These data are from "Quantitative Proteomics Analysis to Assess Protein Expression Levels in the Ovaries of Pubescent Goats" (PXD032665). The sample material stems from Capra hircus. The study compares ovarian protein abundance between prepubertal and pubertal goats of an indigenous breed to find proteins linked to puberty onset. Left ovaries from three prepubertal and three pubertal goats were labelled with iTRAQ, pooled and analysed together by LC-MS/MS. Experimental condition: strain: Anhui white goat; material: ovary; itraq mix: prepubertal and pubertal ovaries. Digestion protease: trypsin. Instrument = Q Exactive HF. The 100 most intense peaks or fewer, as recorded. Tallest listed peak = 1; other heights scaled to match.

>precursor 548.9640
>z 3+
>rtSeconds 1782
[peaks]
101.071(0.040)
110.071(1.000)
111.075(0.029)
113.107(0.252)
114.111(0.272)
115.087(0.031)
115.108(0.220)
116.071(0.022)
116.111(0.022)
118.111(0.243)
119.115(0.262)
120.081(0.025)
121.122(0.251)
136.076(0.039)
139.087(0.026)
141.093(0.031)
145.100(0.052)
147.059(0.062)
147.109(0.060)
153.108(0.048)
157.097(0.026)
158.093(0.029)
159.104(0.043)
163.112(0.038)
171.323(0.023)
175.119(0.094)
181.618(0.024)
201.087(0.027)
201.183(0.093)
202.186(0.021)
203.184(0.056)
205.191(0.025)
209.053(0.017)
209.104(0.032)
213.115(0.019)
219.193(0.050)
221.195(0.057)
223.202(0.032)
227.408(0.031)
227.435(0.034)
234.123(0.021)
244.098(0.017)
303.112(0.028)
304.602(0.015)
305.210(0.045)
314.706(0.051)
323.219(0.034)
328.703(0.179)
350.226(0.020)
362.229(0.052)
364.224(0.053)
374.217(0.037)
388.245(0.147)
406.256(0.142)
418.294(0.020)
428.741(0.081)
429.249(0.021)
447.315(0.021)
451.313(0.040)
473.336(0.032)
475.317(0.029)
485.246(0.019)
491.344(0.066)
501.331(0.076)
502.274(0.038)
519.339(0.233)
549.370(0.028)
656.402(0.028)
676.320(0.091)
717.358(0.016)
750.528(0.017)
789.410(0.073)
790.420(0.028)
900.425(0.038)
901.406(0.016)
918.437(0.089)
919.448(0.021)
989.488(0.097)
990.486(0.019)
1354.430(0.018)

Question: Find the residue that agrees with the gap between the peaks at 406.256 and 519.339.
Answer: The two peaks differ by 113.083; this matches leucine or isoleucine (L/I), residue mass 113.084.

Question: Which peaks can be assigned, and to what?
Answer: 101.071 is immonium Q; 110.071 is immonium H; 111.075 is immonium H iso1; 113.107 is tag reporter; 114.111 is tag reporter; 115.108 is tag reporter; 116.111 is tag reporter; 118.111 is tag reporter; 119.115 is tag reporter; 121.122 is tag reporter; 158.093 is y1-NH3+; 175.119 is y1+; 201.087 is internal AE; 209.104 is internal HA; 303.112 is internal C(+71.04)Q; 305.210 is intact tag; 328.703 is b3++; 364.224 is b4++; 374.217 is y4+; 406.256 is b1+; 428.741 is b5++; 485.246 is y5-NH3+; 491.344 is a2+; 501.331 is b2-H2O+; 502.274 is y5+; 519.339 is b2+; 656.402 is b3+; 676.320 is y6+; 789.410 is y7+; 790.420 is y7+ iso1; 900.425 is y8-H2O+; 901.406 is y8-NH3+; 918.437 is y8+; 919.448 is y8+ iso1; 989.488 is y9+; 990.486 is y9+ iso1

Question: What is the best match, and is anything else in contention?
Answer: {"(+304.21)-TLHAELC(+71.04)QAGAR": "90%"}

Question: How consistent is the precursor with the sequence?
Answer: Expected m/z 548.9646; deviation -1.1 ppm.

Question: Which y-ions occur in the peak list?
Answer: y1, y4, y5, y6, y7, y8 and y9.